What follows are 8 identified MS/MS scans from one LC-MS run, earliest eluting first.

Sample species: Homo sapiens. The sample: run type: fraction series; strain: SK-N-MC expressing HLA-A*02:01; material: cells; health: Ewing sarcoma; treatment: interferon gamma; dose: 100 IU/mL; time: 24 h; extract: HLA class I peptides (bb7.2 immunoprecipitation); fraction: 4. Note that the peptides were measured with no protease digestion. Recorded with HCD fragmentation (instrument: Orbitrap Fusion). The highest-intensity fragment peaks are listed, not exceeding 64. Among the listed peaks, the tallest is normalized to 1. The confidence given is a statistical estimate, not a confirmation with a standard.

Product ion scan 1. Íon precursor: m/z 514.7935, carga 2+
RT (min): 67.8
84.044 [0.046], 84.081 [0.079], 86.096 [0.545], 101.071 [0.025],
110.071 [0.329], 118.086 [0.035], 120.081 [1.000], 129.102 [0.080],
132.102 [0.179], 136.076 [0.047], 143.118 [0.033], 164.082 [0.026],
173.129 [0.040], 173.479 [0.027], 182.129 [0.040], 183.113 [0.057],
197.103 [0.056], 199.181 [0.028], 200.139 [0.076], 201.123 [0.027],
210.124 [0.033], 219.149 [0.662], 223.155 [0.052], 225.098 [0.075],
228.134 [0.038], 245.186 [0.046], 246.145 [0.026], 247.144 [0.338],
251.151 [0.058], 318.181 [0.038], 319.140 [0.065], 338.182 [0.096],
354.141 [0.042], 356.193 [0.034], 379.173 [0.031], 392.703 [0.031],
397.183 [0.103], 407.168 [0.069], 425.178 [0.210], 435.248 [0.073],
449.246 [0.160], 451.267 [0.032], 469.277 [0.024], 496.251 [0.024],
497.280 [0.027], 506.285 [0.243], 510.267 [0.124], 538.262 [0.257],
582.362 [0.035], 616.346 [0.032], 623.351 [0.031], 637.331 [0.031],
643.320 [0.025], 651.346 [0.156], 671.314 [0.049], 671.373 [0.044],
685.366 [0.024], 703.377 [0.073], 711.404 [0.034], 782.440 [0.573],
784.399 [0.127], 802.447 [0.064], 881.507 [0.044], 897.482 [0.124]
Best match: FVAESHIIL
Confidence: 0.99
Formula: C49H77N11O13
Calculated monoisotopic mass: 1027.5702 Da
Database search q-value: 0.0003
Assigned peaks:
84.044 [0.046] <imm. E-18>, 84.081 [0.079] <?>, 86.096 [0.545] <imm. L/I>, 101.071 [0.025] <?>,
110.071 [0.329] <imm. H>, 118.086 [0.035] <?>, 120.081 [1.000] <imm. F>, 129.102 [0.080] <?>,
132.102 [0.179] <y1>, 136.076 [0.047] <?>, 143.118 [0.033] <?>, 164.082 [0.026] <?>,
173.129 [0.040] <?>, 173.479 [0.027] <?>, 182.129 [0.040] <?>, 183.113 [0.057] <?>,
197.103 [0.056] <internal SH-28>, 199.181 [0.028] <?>, 200.139 [0.076] <?>, 201.123 [0.027] <?>,
210.124 [0.033] <?>, 219.149 [0.662] <a2>, 223.155 [0.052] <internal HI-28>, 225.098 [0.075] <internal SH>,
228.134 [0.038] <?>, 245.186 [0.046] <y2>, 246.145 [0.026] <?>, 247.144 [0.338] <b2>,
251.151 [0.058] <internal HI>, 318.181 [0.038] <b3>, 319.140 [0.065] <?>, 338.182 [0.096] <internal SHI>,
354.141 [0.042] <internal ESH>, 356.193 [0.034] <?>, 379.173 [0.031] <?>, 392.703 [0.031] <b7(2+)>,
397.183 [0.103] <?>, 407.168 [0.069] <?>, 425.178 [0.210] <internal AESH>, 435.248 [0.073] <?>,
449.246 [0.160] <b8(2+)>, 451.267 [0.032] <internal SHII>, 469.277 [0.024] <?>, 496.251 [0.024] <?>,
497.280 [0.027] <?>, 506.285 [0.243] <?>, 510.267 [0.124] <?>, 538.262 [0.257] <?>,
582.362 [0.035] <y5>, 616.346 [0.032] <?>, 623.351 [0.031] <?>, 637.331 [0.031] <?>,
643.320 [0.025] <a6>, 651.346 [0.156] <?>, 671.314 [0.049] <b6>, 671.373 [0.044] <?>,
685.366 [0.024] <?>, 703.377 [0.073] <?>, 711.404 [0.034] <y6>, 782.440 [0.573] <y7>,
784.399 [0.127] <b7>, 802.447 [0.064] <?>, 881.507 [0.044] <y8>, 897.482 [0.124] <b8>
Further peaks fit a co-eluting peptide: QVVSFLHTV (2+), giving y1 118.09, b2 228.13, y3 356.19, y4 469.28, y5 616.35, y6 703.38, y7 802.45

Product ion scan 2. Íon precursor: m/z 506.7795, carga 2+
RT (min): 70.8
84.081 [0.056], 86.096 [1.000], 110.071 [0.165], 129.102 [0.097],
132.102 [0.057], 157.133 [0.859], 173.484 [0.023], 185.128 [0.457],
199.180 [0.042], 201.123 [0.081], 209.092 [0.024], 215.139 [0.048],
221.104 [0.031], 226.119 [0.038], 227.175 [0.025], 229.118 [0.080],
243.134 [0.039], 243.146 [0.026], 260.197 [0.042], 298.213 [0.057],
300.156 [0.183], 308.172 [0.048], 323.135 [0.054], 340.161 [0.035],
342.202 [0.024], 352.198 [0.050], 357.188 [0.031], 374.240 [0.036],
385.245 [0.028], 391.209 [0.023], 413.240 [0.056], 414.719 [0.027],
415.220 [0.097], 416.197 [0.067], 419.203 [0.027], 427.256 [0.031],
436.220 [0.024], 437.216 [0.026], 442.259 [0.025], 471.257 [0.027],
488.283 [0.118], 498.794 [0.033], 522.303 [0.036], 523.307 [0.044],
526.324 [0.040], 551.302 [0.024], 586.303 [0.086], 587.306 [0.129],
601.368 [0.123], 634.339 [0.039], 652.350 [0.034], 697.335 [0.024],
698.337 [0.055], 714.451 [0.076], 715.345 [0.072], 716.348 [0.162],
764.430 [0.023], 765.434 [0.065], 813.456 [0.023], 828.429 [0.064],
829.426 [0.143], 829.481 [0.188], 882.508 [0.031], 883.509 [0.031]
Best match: ALLEGLHM(ox)L
Confidence: 0.99
Formula: C45H77N11O13S
Calculated monoisotopic mass: 1011.5423 Da
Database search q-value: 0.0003
Assigned peaks:
84.081 [0.056] <?>, 86.096 [1.000] <imm. L/I>, 110.071 [0.165] <imm. H>, 129.102 [0.097] <?>,
132.102 [0.057] <y1>, 157.133 [0.859] <a2>, 173.484 [0.023] <?>, 185.128 [0.457] <b2>,
199.180 [0.042] <internal LL-28>, 201.123 [0.081] <?>, 209.092 [0.024] <?>, 215.139 [0.048] <y2-64>,
221.104 [0.031] <?>, 226.119 [0.038] <?>, 227.175 [0.025] <internal LL>, 229.118 [0.080] <?>,
243.134 [0.039] <internal LE>, 243.146 [0.026] <?>, 260.197 [0.042] <?>, 298.213 [0.057] <b3>,
300.156 [0.183] <?>, 308.172 [0.048] <internal GLH>, 323.135 [0.054] <?>, 340.161 [0.035] <?>,
342.202 [0.024] <?>, 352.198 [0.050] <y3-64>, 357.188 [0.031] <?>, 374.240 [0.036] <?>,
385.245 [0.028] <?>, 391.209 [0.023] <?>, 413.240 [0.056] <?>, 414.719 [0.027] <y7(2+)>,
415.220 [0.097] <?>, 416.197 [0.067] <y3>, 419.203 [0.027] <?>, 427.256 [0.031] <b4>,
436.220 [0.024] <?>, 437.216 [0.026] <internal EGLH>, 442.259 [0.025] <?>, 471.257 [0.027] <y8(2+)>,
488.283 [0.118] <?>, 498.794 [0.033] <?>, 522.303 [0.036] <y5-64>, 523.307 [0.044] <?>,
526.324 [0.040] <?>, 551.302 [0.024] <?>, 586.303 [0.086] <y5>, 587.306 [0.129] <?>,
601.368 [0.123] <?>, 634.339 [0.039] <?>, 652.350 [0.034] <?>, 697.335 [0.024] <y6-18>,
698.337 [0.055] <?>, 714.451 [0.076] <?>, 715.345 [0.072] <y6>, 716.348 [0.162] <?>,
764.430 [0.023] <y7-64>, 765.434 [0.065] <?>, 813.456 [0.023] <?>, 828.429 [0.064] <y7>,
829.426 [0.143] <?>, 829.481 [0.188] <?>, 882.508 [0.031] <?>, 883.509 [0.031] <?>
Further peaks fit a co-eluting peptide: ALDLLNNKL (2+), giving y2 260.20, b3 300.16, y3 374.24, b4 413.24, y4 488.28, b5 526.32, y5 601.37, y6 714.45, y7 829.48, b8 882.51

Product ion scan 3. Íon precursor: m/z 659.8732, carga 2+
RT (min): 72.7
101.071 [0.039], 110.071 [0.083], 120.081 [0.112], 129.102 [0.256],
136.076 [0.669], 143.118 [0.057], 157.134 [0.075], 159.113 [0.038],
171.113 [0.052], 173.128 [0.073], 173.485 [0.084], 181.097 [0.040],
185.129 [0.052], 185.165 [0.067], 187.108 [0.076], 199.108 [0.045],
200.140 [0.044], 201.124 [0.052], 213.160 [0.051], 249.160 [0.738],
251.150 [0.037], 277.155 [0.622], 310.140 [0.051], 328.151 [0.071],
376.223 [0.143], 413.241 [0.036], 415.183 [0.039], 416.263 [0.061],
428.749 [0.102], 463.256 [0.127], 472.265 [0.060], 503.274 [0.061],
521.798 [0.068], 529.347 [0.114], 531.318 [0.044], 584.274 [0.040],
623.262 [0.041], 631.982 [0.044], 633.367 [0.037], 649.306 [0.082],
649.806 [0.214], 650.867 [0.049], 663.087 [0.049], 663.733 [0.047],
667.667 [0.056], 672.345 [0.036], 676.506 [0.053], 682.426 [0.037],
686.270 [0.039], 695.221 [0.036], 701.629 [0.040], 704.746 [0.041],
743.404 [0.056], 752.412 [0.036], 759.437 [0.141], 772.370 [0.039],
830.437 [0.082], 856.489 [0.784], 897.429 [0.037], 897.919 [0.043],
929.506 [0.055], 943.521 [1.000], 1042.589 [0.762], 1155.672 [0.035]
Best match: YLVSPTEIQRL
Confidence: 0.99
Formula: C60H99N15O18
Calculated monoisotopic mass: 1317.7293 Da
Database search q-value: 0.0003
Assigned peaks:
101.071 [0.039] <imm. Q>, 110.071 [0.083] <?>, 120.081 [0.112] <?>, 129.102 [0.256] <?>,
136.076 [0.669] <imm. Y>, 143.118 [0.057] <?>, 157.134 [0.075] <?>, 159.113 [0.038] <internal VS-28>,
171.113 [0.052] <internal PT-28>, 173.128 [0.073] <?>, 173.485 [0.084] <?>, 181.097 [0.040] <internal PT-18>,
185.129 [0.052] <?>, 185.165 [0.067] <internal LV-28>, 187.108 [0.076] <internal VS>, 199.108 [0.045] <internal PT>,
200.140 [0.044] <?>, 201.124 [0.052] <?>, 213.160 [0.051] <internal LV>, 249.160 [0.738] <a2>,
251.150 [0.037] <?>, 277.155 [0.622] <b2>, 310.140 [0.051] <internal PTE-18>, 328.151 [0.071] <internal PTE>,
376.223 [0.143] <b3>, 413.241 [0.036] <?>, 415.183 [0.039] <internal SPTE>, 416.263 [0.061] <y3>,
428.749 [0.102] <y7(2+)>, 463.256 [0.127] <b4>, 472.265 [0.060] <y8(2+)>, 503.274 [0.061] <?>,
521.798 [0.068] <y9(2+)>, 529.347 [0.114] <y4>, 531.318 [0.044] <?>, 584.274 [0.040] <?>,
623.262 [0.041] <?>, 631.982 [0.044] <?>, 633.367 [0.037] <?>, 649.306 [0.082] <?>,
649.806 [0.214] <?>, 650.867 [0.049] <prec-18(2+)>, 663.087 [0.049] <?>, 663.733 [0.047] <?>,
667.667 [0.056] <?>, 672.345 [0.036] <?>, 676.506 [0.053] <?>, 682.426 [0.037] <?>,
686.270 [0.039] <?>, 695.221 [0.036] <?>, 701.629 [0.040] <?>, 704.746 [0.041] <?>,
743.404 [0.056] <?>, 752.412 [0.036] <?>, 759.437 [0.141] <y6>, 772.370 [0.039] <?>,
830.437 [0.082] <?>, 856.489 [0.784] <y7>, 897.429 [0.037] <?>, 897.919 [0.043] <?>,
929.506 [0.055] <?>, 943.521 [1.000] <y8>, 1042.589 [0.762] <y9>, 1155.672 [0.035] <y10>

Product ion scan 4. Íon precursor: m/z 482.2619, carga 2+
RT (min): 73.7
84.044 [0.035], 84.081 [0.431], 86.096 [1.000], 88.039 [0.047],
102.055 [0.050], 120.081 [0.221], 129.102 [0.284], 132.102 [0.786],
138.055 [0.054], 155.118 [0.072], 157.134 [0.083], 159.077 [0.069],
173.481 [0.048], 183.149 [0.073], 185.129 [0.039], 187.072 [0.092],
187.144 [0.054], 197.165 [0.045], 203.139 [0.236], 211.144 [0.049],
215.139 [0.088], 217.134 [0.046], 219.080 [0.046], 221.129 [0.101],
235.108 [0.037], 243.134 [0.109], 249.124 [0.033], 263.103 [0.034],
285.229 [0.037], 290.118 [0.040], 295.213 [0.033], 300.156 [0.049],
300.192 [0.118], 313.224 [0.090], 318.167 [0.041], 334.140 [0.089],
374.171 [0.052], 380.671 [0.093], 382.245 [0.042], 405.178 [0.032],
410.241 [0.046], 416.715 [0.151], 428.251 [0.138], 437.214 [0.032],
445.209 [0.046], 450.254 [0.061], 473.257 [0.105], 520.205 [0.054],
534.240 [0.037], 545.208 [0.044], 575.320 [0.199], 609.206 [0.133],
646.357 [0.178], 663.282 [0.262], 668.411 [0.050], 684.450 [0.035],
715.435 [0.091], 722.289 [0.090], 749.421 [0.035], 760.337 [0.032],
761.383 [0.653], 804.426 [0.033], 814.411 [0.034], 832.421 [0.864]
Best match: KLADFADAL
Confidence: 0.99
Formula: C44H70N10O14
Calculated monoisotopic mass: 962.5073 Da
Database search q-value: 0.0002
Assigned peaks:
84.044 [0.035] <?>, 84.081 [0.431] <imm. K-17>, 86.096 [1.000] <imm. L/I>, 88.039 [0.047] <imm. D>,
102.055 [0.050] <?>, 120.081 [0.221] <imm. F>, 129.102 [0.284] <?>, 132.102 [0.786] <y1>,
138.055 [0.054] <?>, 155.118 [0.072] <?>, 157.134 [0.083] <?>, 159.077 [0.069] <internal AD-28>,
173.481 [0.048] <?>, 183.149 [0.073] <?>, 185.129 [0.039] <y2-18>, 187.072 [0.092] <internal AD>,
187.144 [0.054] <?>, 197.165 [0.045] <?>, 203.139 [0.236] <y2>, 211.144 [0.049] <?>,
215.139 [0.088] <?>, 217.134 [0.046] <?>, 219.080 [0.046] <?>, 221.129 [0.101] <?>,
235.108 [0.037] <internal DF-28>, 243.134 [0.109] <?>, 249.124 [0.033] <?>, 263.103 [0.034] <internal DF>,
285.229 [0.037] <a3>, 290.118 [0.040] <?>, 295.213 [0.033] <b3-18>, 300.156 [0.049] <y3-18>,
300.192 [0.118] <?>, 313.224 [0.090] <b3>, 318.167 [0.041] <y3>, 334.140 [0.089] <internal ADF>,
374.171 [0.052] <?>, 380.671 [0.093] <?>, 382.245 [0.042] <?>, 405.178 [0.032] <internal ADFA>,
410.241 [0.046] <b4-18>, 416.715 [0.151] <b8(2+)>, 428.251 [0.138] <b4>, 437.214 [0.032] <?>,
445.209 [0.046] <?>, 450.254 [0.061] <?>, 473.257 [0.105] <prec-18(2+)>, 520.205 [0.054] <?>,
534.240 [0.037] <?>, 545.208 [0.044] <?>, 575.320 [0.199] <b5>, 609.206 [0.133] <?>,
646.357 [0.178] <b6>, 663.282 [0.262] <?>, 668.411 [0.050] <?>, 684.450 [0.035] <?>,
715.435 [0.091] <?>, 722.289 [0.090] <?>, 749.421 [0.035] <?>, 760.337 [0.032] <?>,
761.383 [0.653] <b7>, 804.426 [0.033] <a8>, 814.411 [0.034] <b8-18>, 832.421 [0.864] <b8>

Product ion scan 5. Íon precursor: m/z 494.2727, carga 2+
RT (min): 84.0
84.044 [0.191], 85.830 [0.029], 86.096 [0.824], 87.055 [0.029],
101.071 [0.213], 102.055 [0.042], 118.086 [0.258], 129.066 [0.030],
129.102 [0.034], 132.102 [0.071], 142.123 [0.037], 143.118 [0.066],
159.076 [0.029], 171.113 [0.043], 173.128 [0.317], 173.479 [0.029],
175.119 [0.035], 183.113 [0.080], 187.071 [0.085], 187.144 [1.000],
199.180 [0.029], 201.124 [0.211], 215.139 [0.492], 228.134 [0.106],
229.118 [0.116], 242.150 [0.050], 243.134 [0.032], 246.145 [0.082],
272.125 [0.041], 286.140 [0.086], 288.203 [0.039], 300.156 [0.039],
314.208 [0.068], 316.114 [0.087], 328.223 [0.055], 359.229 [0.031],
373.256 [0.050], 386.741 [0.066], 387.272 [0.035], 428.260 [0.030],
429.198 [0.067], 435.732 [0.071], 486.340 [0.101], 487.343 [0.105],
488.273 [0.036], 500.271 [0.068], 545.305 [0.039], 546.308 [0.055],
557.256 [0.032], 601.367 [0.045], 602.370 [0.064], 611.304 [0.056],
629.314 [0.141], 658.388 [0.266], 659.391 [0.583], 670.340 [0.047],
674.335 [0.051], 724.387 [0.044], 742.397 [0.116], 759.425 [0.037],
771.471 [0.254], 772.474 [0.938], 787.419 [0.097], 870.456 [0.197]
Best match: SLIGEELQV
Confidence: 0.99
Formula: C43H74N10O16
Calculated monoisotopic mass: 986.5284 Da
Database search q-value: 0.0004
Assigned peaks:
84.044 [0.191] <imm. E-18>, 85.830 [0.029] <?>, 86.096 [0.824] <imm. L/I>, 87.055 [0.029] <?>,
101.071 [0.213] <imm. Q>, 102.055 [0.042] <imm. E>, 118.086 [0.258] <y1>, 129.066 [0.030] <?>,
129.102 [0.034] <?>, 132.102 [0.071] <?>, 142.123 [0.037] <?>, 143.118 [0.066] <?>,
159.076 [0.029] <?>, 171.113 [0.043] <?>, 173.128 [0.317] <a2>, 173.479 [0.029] <?>,
175.119 [0.035] <?>, 183.113 [0.080] <b2-18>, 187.071 [0.085] <?>, 187.144 [1.000] <?>,
199.180 [0.029] <?>, 201.124 [0.211] <b2>, 215.139 [0.492] <?>, 228.134 [0.106] <y2-18>,
229.118 [0.116] <y2-17>, 242.150 [0.050] <?>, 243.134 [0.032] <?>, 246.145 [0.082] <y2>,
272.125 [0.041] <?>, 286.140 [0.086] <?>, 288.203 [0.039] <?>, 300.156 [0.039] <internal IGE>,
314.208 [0.068] <b3>, 316.114 [0.087] <internal GEE>, 328.223 [0.055] <?>, 359.229 [0.031] <y3>,
373.256 [0.050] <?>, 386.741 [0.066] <?>, 387.272 [0.035] <?>, 428.260 [0.030] <?>,
429.198 [0.067] <internal IGEE>, 435.732 [0.071] <?>, 486.340 [0.101] <?>, 487.343 [0.105] <?>,
488.273 [0.036] <y4>, 500.271 [0.068] <b5>, 545.305 [0.039] <?>, 546.308 [0.055] <?>,
557.256 [0.032] <?>, 601.367 [0.045] <?>, 602.370 [0.064] <?>, 611.304 [0.056] <b6-18>,
629.314 [0.141] <b6>, 658.388 [0.266] <?>, 659.391 [0.583] <?>, 670.340 [0.047] <?>,
674.335 [0.051] <y6>, 724.387 [0.044] <b7-18>, 742.397 [0.116] <b7>, 759.425 [0.037] <?>,
771.471 [0.254] <?>, 772.474 [0.938] <?>, 787.419 [0.097] <y7>, 870.456 [0.197] <b8>
Further peaks fit a co-eluting peptide: TLLGDVVRL (2+), giving y1 132.10, b2 215.14, y2 288.20, b3 328.22, y3 387.27, y4 486.34, y5 601.37, y6 658.39, y7 771.47

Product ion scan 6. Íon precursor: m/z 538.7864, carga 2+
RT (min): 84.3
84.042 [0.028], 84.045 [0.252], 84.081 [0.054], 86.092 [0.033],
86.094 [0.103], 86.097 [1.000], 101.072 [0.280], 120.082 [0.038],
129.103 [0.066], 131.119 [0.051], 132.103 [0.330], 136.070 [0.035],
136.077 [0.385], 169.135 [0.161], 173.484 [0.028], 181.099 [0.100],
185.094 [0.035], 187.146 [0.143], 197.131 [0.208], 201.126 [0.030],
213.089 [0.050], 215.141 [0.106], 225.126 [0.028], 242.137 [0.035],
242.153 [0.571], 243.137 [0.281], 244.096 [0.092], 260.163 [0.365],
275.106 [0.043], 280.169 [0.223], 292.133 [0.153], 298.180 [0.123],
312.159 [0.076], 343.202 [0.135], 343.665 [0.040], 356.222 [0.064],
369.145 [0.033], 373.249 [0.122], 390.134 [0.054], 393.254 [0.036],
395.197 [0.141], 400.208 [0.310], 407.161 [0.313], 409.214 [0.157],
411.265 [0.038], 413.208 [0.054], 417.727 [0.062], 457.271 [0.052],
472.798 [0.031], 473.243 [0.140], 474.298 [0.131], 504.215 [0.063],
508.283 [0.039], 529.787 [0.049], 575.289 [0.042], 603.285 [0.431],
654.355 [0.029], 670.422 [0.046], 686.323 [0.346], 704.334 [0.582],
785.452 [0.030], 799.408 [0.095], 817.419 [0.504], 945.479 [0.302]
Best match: YQDPVTLQL
Confidence: 0.99
Formula: C49H77N11O16
Calculated monoisotopic mass: 1075.5550 Da
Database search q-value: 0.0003
Assigned peaks:
84.042 [0.028] <?>, 84.045 [0.252] <imm. Q-17>, 84.081 [0.054] <?>, 86.092 [0.033] <?>,
86.094 [0.103] <?>, 86.097 [1.000] <imm. L/I>, 101.072 [0.280] <imm. Q>, 120.082 [0.038] <?>,
129.103 [0.066] <?>, 131.119 [0.051] <?>, 132.103 [0.330] <y1>, 136.070 [0.035] <?>,
136.077 [0.385] <imm. Y>, 169.135 [0.161] <internal PV-28>, 173.484 [0.028] <?>, 181.099 [0.100] <?>,
185.094 [0.035] <internal DP-28>, 187.146 [0.143] <internal TL-28>, 197.131 [0.208] <internal PV>, 201.126 [0.030] <internal VT>,
213.089 [0.050] <internal DP>, 215.141 [0.106] <internal TL>, 225.126 [0.028] <?>, 242.137 [0.035] <?>,
242.153 [0.571] <y2-18>, 243.137 [0.281] <y2-17>, 244.096 [0.092] <internal QD>, 260.163 [0.365] <y2>,
275.106 [0.043] <b2-17>, 280.169 [0.223] <internal PVT-18>, 292.133 [0.153] <b2>, 298.180 [0.123] <internal PVT>,
312.159 [0.076] <internal DPV>, 343.202 [0.135] <internal TLQ>, 343.665 [0.040] <?>, 356.222 [0.064] <y3-17>,
369.145 [0.033] <?>, 373.249 [0.122] <y3>, 390.134 [0.054] <b3-17>, 393.254 [0.036] <?>,
395.197 [0.141] <?>, 400.208 [0.310] <?>, 407.161 [0.313] <b3>, 409.214 [0.157] <?>,
411.265 [0.038] <internal PVTL>, 413.208 [0.054] <internal DPVT>, 417.727 [0.062] <?>, 457.271 [0.052] <y4-17>,
472.798 [0.031] <?>, 473.243 [0.140] <?>, 474.298 [0.131] <y4>, 504.215 [0.063] <b4>,
508.283 [0.039] <?>, 529.787 [0.049] <prec-18(2+)>, 575.289 [0.042] <a5>, 603.285 [0.431] <b5>,
654.355 [0.029] <?>, 670.422 [0.046] <y6>, 686.323 [0.346] <b6-18>, 704.334 [0.582] <b6>,
785.452 [0.030] <y7>, 799.408 [0.095] <b7-18>, 817.419 [0.504] <b7>, 945.479 [0.302] <b8>

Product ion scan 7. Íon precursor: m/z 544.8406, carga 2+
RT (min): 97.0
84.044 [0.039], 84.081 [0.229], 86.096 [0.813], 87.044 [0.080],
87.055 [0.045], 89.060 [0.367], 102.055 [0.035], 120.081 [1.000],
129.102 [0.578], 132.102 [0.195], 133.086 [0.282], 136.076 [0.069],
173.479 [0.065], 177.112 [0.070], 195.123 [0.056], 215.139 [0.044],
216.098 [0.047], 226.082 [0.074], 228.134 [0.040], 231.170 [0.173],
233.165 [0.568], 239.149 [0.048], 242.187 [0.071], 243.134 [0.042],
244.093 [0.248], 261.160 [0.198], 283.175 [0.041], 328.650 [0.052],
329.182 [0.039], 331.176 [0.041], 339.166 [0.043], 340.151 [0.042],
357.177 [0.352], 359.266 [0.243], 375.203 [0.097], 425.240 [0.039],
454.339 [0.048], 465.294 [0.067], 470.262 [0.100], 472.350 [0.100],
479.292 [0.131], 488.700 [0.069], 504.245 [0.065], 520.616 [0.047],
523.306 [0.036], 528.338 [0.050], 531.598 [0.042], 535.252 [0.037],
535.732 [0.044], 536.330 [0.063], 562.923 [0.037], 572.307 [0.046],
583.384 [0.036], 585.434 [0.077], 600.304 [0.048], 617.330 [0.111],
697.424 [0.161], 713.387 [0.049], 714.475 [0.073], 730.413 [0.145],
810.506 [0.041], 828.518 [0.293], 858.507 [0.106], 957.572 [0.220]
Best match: FLNELIKVL
Confidence: 0.99
Formula: C53H89N11O13
Calculated monoisotopic mass: 1087.6641 Da
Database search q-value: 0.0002
Assigned peaks:
84.044 [0.039] <imm. E-18>, 84.081 [0.229] <imm. K-17>, 86.096 [0.813] <imm. L/I>, 87.044 [0.080] <?>,
87.055 [0.045] <imm. N>, 89.060 [0.367] <?>, 102.055 [0.035] <imm. E>, 120.081 [1.000] <imm. F>,
129.102 [0.578] <?>, 132.102 [0.195] <y1>, 133.086 [0.282] <?>, 136.076 [0.069] <?>,
173.479 [0.065] <?>, 177.112 [0.070] <?>, 195.123 [0.056] <?>, 215.139 [0.044] <internal EL-28>,
216.098 [0.047] <internal NE-28>, 226.082 [0.074] <internal NE-18>, 228.134 [0.040] <internal LN>, 231.170 [0.173] <y2>,
233.165 [0.568] <a2>, 239.149 [0.048] <?>, 242.187 [0.071] <internal IK>, 243.134 [0.042] <internal EL>,
244.093 [0.248] <internal NE>, 261.160 [0.198] <b2>, 283.175 [0.041] <?>, 328.650 [0.052] <?>,
329.182 [0.039] <?>, 331.176 [0.041] <?>, 339.166 [0.043] <internal LNE-18>, 340.151 [0.042] <?>,
357.177 [0.352] <internal LNE>, 359.266 [0.243] <y3>, 375.203 [0.097] <b3>, 425.240 [0.039] <?>,
454.339 [0.048] <y4-18>, 465.294 [0.067] <?>, 470.262 [0.100] <internal LNEL>, 472.350 [0.100] <y4>,
479.292 [0.131] <b8(2+)>, 488.700 [0.069] <?>, 504.245 [0.065] <b4>, 520.616 [0.047] <?>,
523.306 [0.036] <?>, 528.338 [0.050] <?>, 531.598 [0.042] <?>, 535.252 [0.037] <?>,
535.732 [0.044] <?>, 536.330 [0.063] <prec-17(2+)>, 562.923 [0.037] <?>, 572.307 [0.046] <?>,
583.384 [0.036] <?>, 585.434 [0.077] <y5>, 600.304 [0.048] <b5-17>, 617.330 [0.111] <b5>,
697.424 [0.161] <?>, 713.387 [0.049] <b6-17>, 714.475 [0.073] <y6>, 730.413 [0.145] <b6>,
810.506 [0.041] <y7-18>, 828.518 [0.293] <y7>, 858.507 [0.106] <b7>, 957.572 [0.220] <b8>

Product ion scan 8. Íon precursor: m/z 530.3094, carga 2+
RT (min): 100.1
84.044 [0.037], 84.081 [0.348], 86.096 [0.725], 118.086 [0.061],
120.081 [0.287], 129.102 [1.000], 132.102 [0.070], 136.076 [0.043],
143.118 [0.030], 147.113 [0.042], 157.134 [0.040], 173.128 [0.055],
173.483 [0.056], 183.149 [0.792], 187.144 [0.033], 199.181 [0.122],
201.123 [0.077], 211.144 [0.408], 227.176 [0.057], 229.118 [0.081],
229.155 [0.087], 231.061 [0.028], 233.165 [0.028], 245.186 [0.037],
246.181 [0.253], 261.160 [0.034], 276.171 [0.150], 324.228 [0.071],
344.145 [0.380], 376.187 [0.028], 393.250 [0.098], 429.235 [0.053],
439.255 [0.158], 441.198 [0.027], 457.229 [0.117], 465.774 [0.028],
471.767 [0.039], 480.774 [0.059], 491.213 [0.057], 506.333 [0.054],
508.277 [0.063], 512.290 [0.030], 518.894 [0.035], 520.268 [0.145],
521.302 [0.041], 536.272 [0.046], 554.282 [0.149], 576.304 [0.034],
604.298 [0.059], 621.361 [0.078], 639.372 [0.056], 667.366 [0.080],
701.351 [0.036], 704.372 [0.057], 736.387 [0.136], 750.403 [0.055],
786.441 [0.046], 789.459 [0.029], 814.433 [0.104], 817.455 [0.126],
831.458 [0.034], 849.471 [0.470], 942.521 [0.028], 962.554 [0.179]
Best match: PLLDDLFKV
Confidence: 0.99
Formula: C51H82N10O14
Calculated monoisotopic mass: 1058.6012 Da
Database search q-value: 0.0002
Assigned peaks:
84.044 [0.037] <?>, 84.081 [0.348] <imm. K-17>, 86.096 [0.725] <imm. L/I>, 118.086 [0.061] <y1>,
120.081 [0.287] <imm. F>, 129.102 [1.000] <?>, 132.102 [0.070] <?>, 136.076 [0.043] <?>,
143.118 [0.030] <?>, 147.113 [0.042] <?>, 157.134 [0.040] <?>, 173.128 [0.055] <?>,
173.483 [0.056] <?>, 183.149 [0.792] <a2>, 187.144 [0.033] <?>, 199.181 [0.122] <internal LL-28>,
201.123 [0.077] <internal LD-28>, 211.144 [0.408] <b2>, 227.176 [0.057] <internal LL>, 229.118 [0.081] <internal LD>,
229.155 [0.087] <y2-17>, 231.061 [0.028] <internal DD>, 233.165 [0.028] <internal LF-28>, 245.186 [0.037] <?>,
246.181 [0.253] <y2>, 261.160 [0.034] <internal LF>, 276.171 [0.150] <internal FK>, 324.228 [0.071] <b3>,
344.145 [0.380] <internal LDD>, 376.187 [0.028] <internal DLF>, 393.250 [0.098] <y3>, 429.235 [0.053] <?>,
439.255 [0.158] <b4>, 441.198 [0.027] <?>, 457.229 [0.117] <internal LLDD>, 465.774 [0.028] <?>,
471.767 [0.039] <b8(2+)>, 480.774 [0.059] <?>, 491.213 [0.057] <internal DDLF>, 506.333 [0.054] <y4>,
508.277 [0.063] <?>, 512.290 [0.030] <?>, 518.894 [0.035] <?>, 520.268 [0.145] <?>,
521.302 [0.041] <prec-18(2+)>, 536.272 [0.046] <b5-18>, 554.282 [0.149] <b5>, 576.304 [0.034] <?>,
604.298 [0.059] <?>, 621.361 [0.078] <y5>, 639.372 [0.056] <a6>, 667.366 [0.080] <b6>,
701.351 [0.036] <?>, 704.372 [0.057] <?>, 736.387 [0.136] <y6>, 750.403 [0.055] <?>,
786.441 [0.046] <a7>, 789.459 [0.029] <?>, 814.433 [0.104] <b7>, 817.455 [0.126] <?>,
831.458 [0.034] <y7-18>, 849.471 [0.470] <y7>, 942.521 [0.028] <b8>, 962.554 [0.179] <y8>